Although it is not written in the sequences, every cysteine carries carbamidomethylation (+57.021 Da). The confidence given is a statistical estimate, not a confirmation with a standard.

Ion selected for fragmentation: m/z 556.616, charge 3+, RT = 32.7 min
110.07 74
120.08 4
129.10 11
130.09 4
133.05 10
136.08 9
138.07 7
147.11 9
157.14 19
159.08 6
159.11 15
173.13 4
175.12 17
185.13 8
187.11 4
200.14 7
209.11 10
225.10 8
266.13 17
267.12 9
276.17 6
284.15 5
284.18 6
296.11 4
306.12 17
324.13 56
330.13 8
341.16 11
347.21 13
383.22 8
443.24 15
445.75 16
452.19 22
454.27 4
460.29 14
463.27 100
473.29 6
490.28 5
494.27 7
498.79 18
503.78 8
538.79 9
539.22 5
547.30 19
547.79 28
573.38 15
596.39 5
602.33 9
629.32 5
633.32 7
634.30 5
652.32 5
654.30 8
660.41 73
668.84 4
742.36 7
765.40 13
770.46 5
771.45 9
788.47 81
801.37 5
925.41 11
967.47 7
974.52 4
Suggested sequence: AIM(ox)AGQIYNEKEER, probability 90%
Mods: oxidation on M3 | Elemental formula: C70H114N20O25S | Share of listed intensity explained: 8% | Cleavages seen: 5 of 13 | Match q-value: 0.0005 | Stretches of unproven order: A1-I2, G5-I7, Y8-E13
Peak labels:
136.08  imm. Y
157.14  a2
175.12  y1
185.13  b2
633.32  y10^2+
668.84  y11^2+
742.36  y12^2+
967.47  y7
Another precursor seems to contribute: DAHQSLLATR, 2+, precursor 556.30. Ions: y2 276.17, b3 324.13, y3 347.21, b4 452.19, y4 460.29, y5 573.38, b6 652.32, y6 660.41, b7 765.40, y7 788.47

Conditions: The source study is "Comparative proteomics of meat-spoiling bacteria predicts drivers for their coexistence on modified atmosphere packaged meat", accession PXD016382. Conditions of this sample: material: bacterial cells; medium: meat simulation medium; time: exponential growth phase. Peptides were produced with trypsin as the protease. Spectra were recorded on Q Exactive HF-X using HCD fragmentation.